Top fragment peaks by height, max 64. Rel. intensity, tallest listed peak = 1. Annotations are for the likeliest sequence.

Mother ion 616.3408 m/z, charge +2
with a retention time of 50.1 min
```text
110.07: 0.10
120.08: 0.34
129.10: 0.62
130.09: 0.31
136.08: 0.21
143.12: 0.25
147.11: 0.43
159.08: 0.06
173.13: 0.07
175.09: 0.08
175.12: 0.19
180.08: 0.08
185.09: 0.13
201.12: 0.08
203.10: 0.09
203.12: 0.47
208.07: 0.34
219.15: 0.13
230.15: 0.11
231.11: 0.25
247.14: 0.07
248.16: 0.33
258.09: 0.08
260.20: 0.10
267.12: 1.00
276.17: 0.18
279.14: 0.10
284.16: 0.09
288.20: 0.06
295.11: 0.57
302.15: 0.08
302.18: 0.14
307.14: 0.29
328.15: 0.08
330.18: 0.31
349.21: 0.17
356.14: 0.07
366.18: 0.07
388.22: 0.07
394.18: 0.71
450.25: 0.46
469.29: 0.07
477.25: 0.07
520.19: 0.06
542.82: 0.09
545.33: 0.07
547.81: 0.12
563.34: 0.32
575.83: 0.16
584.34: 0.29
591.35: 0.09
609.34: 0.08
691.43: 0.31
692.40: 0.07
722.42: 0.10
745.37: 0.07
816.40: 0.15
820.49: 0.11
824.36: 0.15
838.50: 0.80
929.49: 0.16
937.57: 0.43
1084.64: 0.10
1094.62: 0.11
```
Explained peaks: 147.11: y1, 248.16: y2, 349.21: y3, 450.25: y4, 563.34: y5, 691.43: y6, 838.50: y7, 937.57: y8, 469.29: y8++, 1084.64: y9, 542.82: y9++, 295.11: b2, 394.18: b3, 129.10: y1-H2O, 130.09: y1-NH3, 230.15: y2-H2O, 545.33: y5-H2O, 820.49: y7-H2O, 231.11: b2-CH4SO, 330.18: b3-CH4SO, 477.25: b4-CH4SO, 267.12: a2, 366.18: a3, 584.34: parent-CH4SO++, 185.09: int(TT-H2O), 203.10: int(TT), 219.15: int(FV-CO), 247.14: int(FV), 276.17: int(FK), 120.08: immonium F
Rank 1: M[Oxidation]FVFKITTTK [near certain]
Formula: C58H94N12O15S
Monoisotopic mass: 1230.6682 Da
Precursor mass error: -1.0 ppm
Cleavages seen: 9 of 9
Source protein: Pleckstrin (PLEK, P08567)
Residues: 66-75
Precursor neutral mass: 1230.667 Da
Order not shown by the fragments: none

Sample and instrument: Organism(s): Homo sapiens. Proteolysis: trypsin. Fragmentation method: HCD.